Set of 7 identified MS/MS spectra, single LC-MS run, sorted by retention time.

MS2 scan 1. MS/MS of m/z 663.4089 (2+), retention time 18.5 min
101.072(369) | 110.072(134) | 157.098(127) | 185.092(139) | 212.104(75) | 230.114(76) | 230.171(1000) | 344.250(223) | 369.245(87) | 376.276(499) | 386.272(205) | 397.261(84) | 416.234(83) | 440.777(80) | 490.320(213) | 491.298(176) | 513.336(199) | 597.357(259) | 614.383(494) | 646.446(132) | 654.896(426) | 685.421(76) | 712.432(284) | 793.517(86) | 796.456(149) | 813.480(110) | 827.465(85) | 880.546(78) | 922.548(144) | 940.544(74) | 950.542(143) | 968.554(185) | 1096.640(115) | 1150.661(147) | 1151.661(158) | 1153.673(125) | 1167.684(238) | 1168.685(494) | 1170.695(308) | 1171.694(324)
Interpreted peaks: y1+ (376.276), y2+ (513.336), y4+ (712.432), y5+ (827.465), y6+ (940.544), b1+ (386.272), b3+ (614.383), b4+ (685.421), b5+ (813.480), b6+ (950.542), b3-NH3+ (597.357), b5-NH3+ (796.456), a6+ (922.548), prec-NH3++ (654.896), Q immonium (101.072), H immonium (110.072), cleaved tag (230.171)
Plausible peptides:
- (tmt)-RIDAQHK(tmt) | 99%

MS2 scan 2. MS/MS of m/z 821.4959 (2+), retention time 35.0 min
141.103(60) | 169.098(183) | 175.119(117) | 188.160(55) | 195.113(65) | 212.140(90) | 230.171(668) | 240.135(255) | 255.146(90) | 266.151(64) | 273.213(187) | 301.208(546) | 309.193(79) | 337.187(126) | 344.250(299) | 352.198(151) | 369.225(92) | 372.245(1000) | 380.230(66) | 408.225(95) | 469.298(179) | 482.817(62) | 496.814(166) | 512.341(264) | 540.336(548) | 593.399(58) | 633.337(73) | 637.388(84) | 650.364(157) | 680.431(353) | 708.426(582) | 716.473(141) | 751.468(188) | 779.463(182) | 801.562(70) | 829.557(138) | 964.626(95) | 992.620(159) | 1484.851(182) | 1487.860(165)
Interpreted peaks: y1+ (175.119), y3+ (369.225), y6+ (650.364), b2+ (716.473), b3+ (829.557), b4+ (992.620), b7++ (637.388), y2-NH3+ (255.146), y3-NH3+ (352.198), y6-NH3+ (633.337), a3+ (801.562), a4+ (964.626), cleaved tag (230.171)
Plausible peptides:
- (tmt)-EK(tmt)LYPPSPPR | 99%

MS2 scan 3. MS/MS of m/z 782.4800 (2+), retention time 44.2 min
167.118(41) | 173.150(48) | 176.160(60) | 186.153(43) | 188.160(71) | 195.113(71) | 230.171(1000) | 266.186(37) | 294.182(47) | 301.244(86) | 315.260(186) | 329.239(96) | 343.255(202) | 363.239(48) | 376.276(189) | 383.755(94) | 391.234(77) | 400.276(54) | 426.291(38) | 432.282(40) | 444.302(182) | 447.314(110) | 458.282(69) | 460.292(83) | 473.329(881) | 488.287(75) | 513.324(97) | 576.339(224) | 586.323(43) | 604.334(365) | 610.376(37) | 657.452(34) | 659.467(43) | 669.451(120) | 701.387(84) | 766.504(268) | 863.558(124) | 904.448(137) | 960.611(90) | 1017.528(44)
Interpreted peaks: y1+ (376.276), y2+ (473.329), y4+ (669.451), y5+ (766.504), y5++ (383.755), y6+ (863.558), y6++ (432.282), y7+ (960.611), b1+ (343.255), b2+ (444.302), b3+ (604.334), b4+ (701.387), b2-H2O+ (426.291), b3-H2O+ (586.323), a1+ (315.260), a3+ (576.339), int. PP-CO (167.118), int. PP (195.113), int. PPV (294.182), int. PPPV (391.234), int. PPPPV (488.287), cleaved tag (230.171)
Plausible peptides:
- (tmt)-ITC(cam)PPPPVPK(tmt) | 90%

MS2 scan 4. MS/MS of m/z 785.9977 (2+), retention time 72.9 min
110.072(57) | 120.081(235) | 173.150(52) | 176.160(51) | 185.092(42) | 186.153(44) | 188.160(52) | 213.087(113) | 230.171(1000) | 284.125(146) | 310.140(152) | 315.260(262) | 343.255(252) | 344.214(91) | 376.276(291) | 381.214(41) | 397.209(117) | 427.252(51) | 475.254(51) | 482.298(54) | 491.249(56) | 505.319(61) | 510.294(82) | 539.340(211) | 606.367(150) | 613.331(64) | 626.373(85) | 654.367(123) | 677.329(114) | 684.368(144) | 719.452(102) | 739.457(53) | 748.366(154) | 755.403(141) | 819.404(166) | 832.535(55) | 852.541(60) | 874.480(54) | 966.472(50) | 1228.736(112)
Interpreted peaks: y1+ (376.276), y2+ (505.319), y3+ (606.367), y4+ (719.452), y5+ (832.535), y9+ (1228.736), b1+ (343.255), b4+ (626.373), b5+ (739.457), b6+ (852.541), a1+ (315.260), int. PGE (284.125), int. PGEL (397.209), int. PGELL (510.294), cleaved tag (230.171)
Plausible peptides:
- (tmt)-LPGELLITEK(tmt) | 99%
Looks chimeric with: (tmt)-NM(ox)WAAFPPDVGGNVDYK(tmt), 3+, precursor 785.74. Ions: b2+ (491.249), y2+ (539.340), y3+ (654.367), b3+ (677.329), b4+ (748.366), b5+ (819.404), b6+ (966.472)

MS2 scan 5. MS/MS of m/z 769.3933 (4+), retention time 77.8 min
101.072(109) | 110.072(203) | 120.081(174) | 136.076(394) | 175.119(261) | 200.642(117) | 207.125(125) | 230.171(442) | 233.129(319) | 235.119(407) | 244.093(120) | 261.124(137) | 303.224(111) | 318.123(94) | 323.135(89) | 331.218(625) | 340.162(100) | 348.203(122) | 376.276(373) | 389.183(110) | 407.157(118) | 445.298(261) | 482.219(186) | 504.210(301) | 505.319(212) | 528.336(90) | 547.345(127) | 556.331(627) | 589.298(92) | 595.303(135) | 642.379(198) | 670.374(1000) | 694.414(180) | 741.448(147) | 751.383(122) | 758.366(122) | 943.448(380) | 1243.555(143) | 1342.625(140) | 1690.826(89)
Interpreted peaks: y1+ (175.119), y3+ (482.219), y4+ (595.303), y5+ (758.366), y7+ (943.448), y10+ (1243.555), y11+ (1342.625), b1+ (331.218), b3+ (556.331), b4+ (670.374), y2-NH3+ (318.123), a1+ (303.224), a3+ (528.336), a4+ (642.379), int. PH-CO (207.125), int. PY-CO (233.129), int. PH (235.119), int. QD (244.093), int. PY (261.124), int. PQN (340.162), int. LPH (348.203), int. PYQ (389.183), int. YQD (407.157), int. PYQD (504.210), Q immonium (101.072), H immonium (110.072), F immonium (120.081), Y immonium (136.076), cleaved tag (230.171)
Plausible peptides:
- (tmt)-TPQNVPYQDLPHLVNADGQYLFC(cam)R | 90%

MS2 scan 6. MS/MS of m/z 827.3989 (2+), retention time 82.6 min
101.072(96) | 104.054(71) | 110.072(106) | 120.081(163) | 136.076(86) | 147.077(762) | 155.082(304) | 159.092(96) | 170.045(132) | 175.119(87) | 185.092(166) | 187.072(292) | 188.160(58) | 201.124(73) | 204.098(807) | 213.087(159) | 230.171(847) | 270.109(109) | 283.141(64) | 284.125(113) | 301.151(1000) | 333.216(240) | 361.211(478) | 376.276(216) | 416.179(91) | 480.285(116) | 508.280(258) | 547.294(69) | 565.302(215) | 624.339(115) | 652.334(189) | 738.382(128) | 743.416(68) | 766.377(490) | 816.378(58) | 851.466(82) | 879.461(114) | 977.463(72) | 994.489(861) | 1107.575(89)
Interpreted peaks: y1+ (147.077), y2+ (204.098), y3+ (301.151), y4+ (416.179), b1+ (361.211), b2+ (508.280), b3+ (565.302), b4+ (652.334), b5+ (766.377), b6+ (879.461), b7+ (994.489), b8+ (1107.575), y2-NH3+ (187.072), y3-H2O+ (283.141), y3-NH3+ (284.125), b3-H2O+ (547.294), b7-NH3+ (977.463), a1+ (333.216), a2+ (480.285), a4+ (624.339), a5+ (738.382), a6+ (851.466), int. PG (155.082), int. DP-CO (185.092), int. DP (213.087), int. DPG (270.109), Q immonium (101.072), M immonium (104.054), F immonium (120.081), cleaved tag (230.171)
Plausible peptides:
- (tmt)-MFGSNLDLMDPGQ | 99%

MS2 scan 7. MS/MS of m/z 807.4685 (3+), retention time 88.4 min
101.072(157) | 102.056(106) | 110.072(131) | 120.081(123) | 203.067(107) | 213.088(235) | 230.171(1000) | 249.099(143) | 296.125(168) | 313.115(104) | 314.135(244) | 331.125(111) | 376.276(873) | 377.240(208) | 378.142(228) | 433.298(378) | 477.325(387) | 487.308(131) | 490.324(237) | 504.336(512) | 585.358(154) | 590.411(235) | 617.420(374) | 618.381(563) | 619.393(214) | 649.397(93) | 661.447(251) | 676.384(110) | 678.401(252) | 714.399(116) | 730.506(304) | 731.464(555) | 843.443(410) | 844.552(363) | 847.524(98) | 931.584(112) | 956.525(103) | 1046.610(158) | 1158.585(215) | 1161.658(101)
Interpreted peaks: y1+ (376.276), y2+ (504.336), y3+ (617.420), y4+ (730.506), b1+ (377.240), b2+ (490.324), b3+ (618.381), b4+ (731.464), b5+ (844.552), b6+ (931.584), b7+ (1046.610), y2-NH3+ (487.308), int. SD (203.067), int. SDQ-H2O (313.115), int. SDQ (331.125), Q immonium (101.072), F immonium (120.081), cleaved tag (230.171)
Plausible peptides:
- (tmt)-FIQLLSDQSDQSVLIQK(tmt) | 99%
Looks chimeric with: (tmt)-NLQEEISDLTEQLGSTGK(tmt), 3+, precursor 807.44. Ions: y2+ (433.298), b3+ (585.358), y5+ (678.401), b4+ (714.399), b5+ (843.443), b6+ (956.525), b8+ (1158.585)

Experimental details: Sample from Mus musculus. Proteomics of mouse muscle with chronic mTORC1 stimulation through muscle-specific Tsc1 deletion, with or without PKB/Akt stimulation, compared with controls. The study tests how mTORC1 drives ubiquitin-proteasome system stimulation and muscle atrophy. Sample conditions: material: skeletal muscle. The digesting enzyme was trypsin. Recorded on Q Exactive HF.